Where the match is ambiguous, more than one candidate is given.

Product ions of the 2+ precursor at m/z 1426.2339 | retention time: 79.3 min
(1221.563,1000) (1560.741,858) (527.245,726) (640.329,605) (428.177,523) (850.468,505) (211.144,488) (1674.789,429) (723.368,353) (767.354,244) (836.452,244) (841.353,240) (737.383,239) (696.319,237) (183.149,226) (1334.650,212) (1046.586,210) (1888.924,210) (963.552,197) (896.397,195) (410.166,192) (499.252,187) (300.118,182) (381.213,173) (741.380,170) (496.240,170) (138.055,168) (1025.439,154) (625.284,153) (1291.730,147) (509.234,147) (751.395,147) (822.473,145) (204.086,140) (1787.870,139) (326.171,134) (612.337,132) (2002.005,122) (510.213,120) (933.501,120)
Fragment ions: a2 at 183.149, b2 at 211.144, internal PDS at 300.118, internal IPD at 326.171, y3 at 381.213, internal PDSQ at 428.177, y4 at 496.240, internal PDSQV at 527.245, y5 at 625.284, internal PDSQVI at 640.329, y6 at 696.319, b7 at 751.395, y7 at 767.354, a8 at 822.473, b8 at 850.468, y8 at 896.397, b9 at 963.552, y9 at 1025.439, b10-H2O at 1046.586, y11 at 1221.563, b12 at 1291.730, y12 at 1334.650, y14 at 1560.741, y15 at 1674.789, y16 at 1787.870, y17 at 1888.924, y18 at 2002.005
Peptide: LPIPDSQVITINPELPVEEAAEDYAK - 99%
Modifications: none
Molecular formula: C128H203N29O44
Monoisotopic mass: 2850.4539 Da
Precursor error: -0.2 ppm
Share of listed intensity explained: 78%
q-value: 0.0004
Measured neutral mass: 2850.453 Da
Stretches of unproven order: L1-P2, I3-Q7, P13-E14, P16-V17, Y24-K26

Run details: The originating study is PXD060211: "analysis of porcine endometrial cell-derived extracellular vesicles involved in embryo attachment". Organism of origin: Sus scrofa domesticus. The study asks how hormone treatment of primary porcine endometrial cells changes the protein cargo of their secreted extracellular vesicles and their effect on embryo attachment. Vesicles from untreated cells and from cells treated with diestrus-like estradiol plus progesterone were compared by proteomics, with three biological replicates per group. Sample details: strain: primary endometrial cells; material: extracellular vesicles from cell culture medium; medium: DMEM without fetal bovine serum. The protein sample was treated with trypsin for digestion. MS/MS acquired on Q Exactive.